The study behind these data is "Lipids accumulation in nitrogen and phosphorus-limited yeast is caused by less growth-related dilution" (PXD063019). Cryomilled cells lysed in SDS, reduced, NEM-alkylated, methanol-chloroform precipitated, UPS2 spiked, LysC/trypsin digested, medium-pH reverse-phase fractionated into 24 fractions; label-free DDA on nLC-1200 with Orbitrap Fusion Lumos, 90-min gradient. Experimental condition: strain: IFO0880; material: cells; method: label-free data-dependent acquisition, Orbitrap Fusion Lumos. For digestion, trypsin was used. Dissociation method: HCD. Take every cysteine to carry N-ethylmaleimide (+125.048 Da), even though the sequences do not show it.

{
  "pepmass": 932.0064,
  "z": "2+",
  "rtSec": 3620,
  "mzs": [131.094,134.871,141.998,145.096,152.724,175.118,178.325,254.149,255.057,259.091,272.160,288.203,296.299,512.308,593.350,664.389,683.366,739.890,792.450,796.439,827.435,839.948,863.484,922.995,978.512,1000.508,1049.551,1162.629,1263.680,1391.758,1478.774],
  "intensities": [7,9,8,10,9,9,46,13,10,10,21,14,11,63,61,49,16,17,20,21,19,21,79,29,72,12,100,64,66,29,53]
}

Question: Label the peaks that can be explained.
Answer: 175.118: y1, 254.149: b3-H2O, 272.160: b3, 288.203: y2, 593.350: y5, 664.389: y6, 683.366: b7-H2O, 739.890: y14^2+, 792.450: y7, 796.439: y15^2+, 839.948: y16^2+, 863.484: y8, 922.995: p-H2O^2+, 978.512: y9, 1049.551: y10, 1162.629: y11, 1263.680: y12, 1478.774: y14

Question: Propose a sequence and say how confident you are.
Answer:
1. LASLSQTLADAQAPAHIR - very high, 99%

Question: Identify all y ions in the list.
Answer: y1, y2, y5, y6, y7, y8, y9, y10, y11, y12, y14, y15 and y16.

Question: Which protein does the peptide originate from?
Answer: Importin-95 (AAT19DRAFT_10624, A0A2S9ZZB5, Rhodotorula toruloides), residues 37 to 54; it is shared, with other genes numbering 2.

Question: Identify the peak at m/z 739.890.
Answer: It is y14^2+ at m/z 739.890: the last 14 residues (SQTLADAQAPAHIR), charge 2+.

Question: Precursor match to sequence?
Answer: Theoretical m/z 932.0078; mass error -1.5 ppm.